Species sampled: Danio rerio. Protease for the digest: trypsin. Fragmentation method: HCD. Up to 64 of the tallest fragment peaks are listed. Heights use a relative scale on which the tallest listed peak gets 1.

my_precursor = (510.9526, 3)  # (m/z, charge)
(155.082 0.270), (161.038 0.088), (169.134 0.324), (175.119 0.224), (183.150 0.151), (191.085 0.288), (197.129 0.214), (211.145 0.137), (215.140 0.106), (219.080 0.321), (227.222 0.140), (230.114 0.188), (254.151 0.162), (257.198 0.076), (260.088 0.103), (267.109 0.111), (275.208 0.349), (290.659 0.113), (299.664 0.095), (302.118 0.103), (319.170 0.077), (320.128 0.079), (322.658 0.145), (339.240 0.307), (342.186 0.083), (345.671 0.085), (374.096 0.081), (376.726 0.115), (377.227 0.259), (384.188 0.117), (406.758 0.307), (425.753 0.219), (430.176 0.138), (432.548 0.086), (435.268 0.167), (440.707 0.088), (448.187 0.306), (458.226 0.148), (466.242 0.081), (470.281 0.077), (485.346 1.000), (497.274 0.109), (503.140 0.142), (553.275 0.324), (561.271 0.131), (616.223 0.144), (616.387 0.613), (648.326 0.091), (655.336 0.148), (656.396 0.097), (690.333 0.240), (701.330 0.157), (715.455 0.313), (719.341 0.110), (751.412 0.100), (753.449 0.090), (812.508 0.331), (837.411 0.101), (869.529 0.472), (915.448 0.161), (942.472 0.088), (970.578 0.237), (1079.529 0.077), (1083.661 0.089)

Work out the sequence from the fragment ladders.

With m/z 510.9526 and charge 3+, the precursor has a neutral mass of 1529.836 Da.

From the C-terminus, the y series, with water plus one proton (19.018) as its origin:
y2 275.208: +256.190 = maybe K + K
y4 485.346: +210.138 = a gap that may be L/I + P (this step gives no order)
y5 616.387: +131.041 = M
y6 715.455: +99.068 = V
y7 812.508: +97.053 = P
y8 869.529: +57.021 = G
y9 970.578: +101.049 = T
y10 1083.661: +113.083 = L/I
MH+ - last y ion: 447.18 = an unassigned stretch

Here is the b series, read from the N-terminus and starting from a proton (1.007):
b2 219.080: +218.073 = a gap that may be A + M(+15.99), or M + S (this step gives no order)
b3 320.128: +101.048 = T
b4 448.187: +128.059 = Q
b5 561.271: +113.084 = L/I
b7 719.341: +158.070 = a gap that may be A + S, or G + T (this step gives no order)

Result: <218.073>TQLTGPVM<210.138><256.190>, incomplete where a mass is shown. Read L as L or I.

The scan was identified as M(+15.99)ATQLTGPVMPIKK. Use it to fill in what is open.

Gap 218.073 -> M(+15.99)A (218.073)
Gap 210.138 -> PI (210.137)
Gap 256.190 -> KK (256.190)
The peptide's calculated mass is 1529.831 Da.

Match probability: 0.99
Peak assignments:
ion	m/z
b2-CH4SO	155.082
int. PV-CO	169.134
int. PI-CO	183.150
a2	191.085
int. PV	197.129
int. PI	211.145
int. LT	215.140
b2	219.080
int. TQ	230.114
int. GPV	254.151
y2-H2O	257.198
y2	275.208
b3-H2O	302.118
b3	320.128
int. PIK	339.240
int. MPI	342.186
b4-CH4SO	384.188
y7++	406.758
b4-H2O	430.176
y8++	435.268
b4	448.187
int. MPIK	470.281
y4	485.346
b5-CH4SO	497.274
b5	561.271
y5	616.387
b7-H2O	701.330
y6	715.455
b7	719.341
y7	812.508
y8	869.529
y9	970.578
y10	1083.661